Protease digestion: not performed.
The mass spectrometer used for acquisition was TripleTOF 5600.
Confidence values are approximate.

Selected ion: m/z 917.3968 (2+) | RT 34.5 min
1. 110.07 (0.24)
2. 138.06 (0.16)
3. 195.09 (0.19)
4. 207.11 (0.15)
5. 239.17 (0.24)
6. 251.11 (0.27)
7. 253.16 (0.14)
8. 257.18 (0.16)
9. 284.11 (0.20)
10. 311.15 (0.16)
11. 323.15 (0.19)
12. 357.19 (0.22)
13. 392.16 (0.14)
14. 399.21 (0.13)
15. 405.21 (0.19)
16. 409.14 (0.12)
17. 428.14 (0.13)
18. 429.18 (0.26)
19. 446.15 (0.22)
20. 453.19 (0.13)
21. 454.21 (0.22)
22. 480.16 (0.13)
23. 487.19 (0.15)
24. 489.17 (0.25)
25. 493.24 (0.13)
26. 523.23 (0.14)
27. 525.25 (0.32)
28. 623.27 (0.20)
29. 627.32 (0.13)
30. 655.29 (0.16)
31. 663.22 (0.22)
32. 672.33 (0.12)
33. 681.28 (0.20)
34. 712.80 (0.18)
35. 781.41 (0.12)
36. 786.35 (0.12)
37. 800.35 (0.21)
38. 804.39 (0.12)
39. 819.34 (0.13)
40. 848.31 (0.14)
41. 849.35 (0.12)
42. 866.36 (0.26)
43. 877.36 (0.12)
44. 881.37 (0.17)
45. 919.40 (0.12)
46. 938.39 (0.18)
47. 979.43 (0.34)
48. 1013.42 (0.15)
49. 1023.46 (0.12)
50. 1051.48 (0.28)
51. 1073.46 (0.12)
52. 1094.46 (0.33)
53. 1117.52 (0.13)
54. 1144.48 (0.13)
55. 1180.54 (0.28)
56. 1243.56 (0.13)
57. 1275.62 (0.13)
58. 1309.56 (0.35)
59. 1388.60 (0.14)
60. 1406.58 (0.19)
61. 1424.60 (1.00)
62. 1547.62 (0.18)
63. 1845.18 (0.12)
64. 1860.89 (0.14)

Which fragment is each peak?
{"525.25": "y4", "446.15": "b4", "881.37": "b8", "938.39": "b9 +G", "1051.48": "b10 +L", "1180.54": "b11 +E", "1309.56": "b12 +E", "655.29": "b12++", "1424.60": "b13 +D", "712.80": "b13++", "786.35": "b14++ +F", "428.14": "b4-H2O", "1406.58": "b13-H2O", "323.15": "internal-GQH"}

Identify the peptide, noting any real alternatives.
DSQDLGQHGLEEDFML (99%)

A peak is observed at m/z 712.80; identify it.
The signal at m/z 712.80 corresponds to b13++, namely the first 13 residues (DSQDLGQHGLEED), charge 2+.

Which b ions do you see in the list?
b4, b8, b9, b10, b11, b12, b13 and b14.

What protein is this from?
Serglycin (SRGN, P10124), residues 143 to 158.

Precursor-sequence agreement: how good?
The theoretical m/z is 917.4016, which gives an error of -5.3 ppm.